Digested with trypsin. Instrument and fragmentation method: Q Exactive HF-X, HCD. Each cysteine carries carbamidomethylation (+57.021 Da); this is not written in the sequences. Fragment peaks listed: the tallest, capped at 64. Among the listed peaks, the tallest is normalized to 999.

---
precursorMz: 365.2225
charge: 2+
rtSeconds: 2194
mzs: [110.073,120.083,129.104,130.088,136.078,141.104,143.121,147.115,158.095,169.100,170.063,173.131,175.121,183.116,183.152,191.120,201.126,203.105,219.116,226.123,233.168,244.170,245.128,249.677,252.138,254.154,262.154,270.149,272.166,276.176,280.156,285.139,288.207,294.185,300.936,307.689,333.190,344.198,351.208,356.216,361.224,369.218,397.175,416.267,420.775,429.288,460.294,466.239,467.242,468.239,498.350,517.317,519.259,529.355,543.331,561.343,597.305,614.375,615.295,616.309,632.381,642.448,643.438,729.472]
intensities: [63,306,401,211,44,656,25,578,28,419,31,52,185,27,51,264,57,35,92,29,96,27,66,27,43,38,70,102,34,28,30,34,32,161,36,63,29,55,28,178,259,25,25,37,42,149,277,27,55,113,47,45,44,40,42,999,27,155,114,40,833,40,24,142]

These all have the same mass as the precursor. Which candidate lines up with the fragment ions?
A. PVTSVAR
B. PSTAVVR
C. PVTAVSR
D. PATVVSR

D = PATVVSR. How many b and y ions does each candidate match? 2 for A, 2 for B, 5 for C and 9 for D.

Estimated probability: 0.99
Assigned peaks: 141.10 = a(2); 158.10 = y(1)-NH3; 169.10 = b(2); 173.13 = int. TV-CO; 175.12 = y(1); 183.12 = int. TV-H2O; 201.13 = int. TV; 245.13 = y(2)-NH3; 252.14 = b(3)-H2O; 254.15 = int. ATV-H2O; 262.15 = y(2); 270.15 = b(3); 272.17 = int. ATV; 307.69 = y(6)-H2O^2+; 344.20 = y(3)-NH3; 351.21 = b(4)-H2O; 356.22 = parent-H2O^2+; 361.22 = y(3); 369.22 = b(4); 460.29 = y(4); 543.33 = y(5)-H2O; 561.34 = y(5); 614.38 = y(6)-H2O; 632.38 = y(6)